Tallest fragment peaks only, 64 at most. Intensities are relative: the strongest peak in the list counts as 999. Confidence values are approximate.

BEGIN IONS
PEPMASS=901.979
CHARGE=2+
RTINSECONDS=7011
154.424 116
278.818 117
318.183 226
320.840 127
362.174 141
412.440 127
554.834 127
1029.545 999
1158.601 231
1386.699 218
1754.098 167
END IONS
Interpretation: AVFVDLEPTVIDEVRT
Assignment confidence: very likely, 90%
PTMs: none
Formula: C81H131N19O27
Cleavages seen: 4 of 15
Precursor neutral mass: 1801.943 Da
Residues whose order the peaks leave open: A1-F3, D5-L6, P8-T16
Peak identities:
318.183,b3
1029.545,y9
1158.601,y10
1386.699,y12

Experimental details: organism=Mus musculus. For digestion, trypsin was used. Fragmentation by HCD; spectra measured on Orbitrap Exploris 480.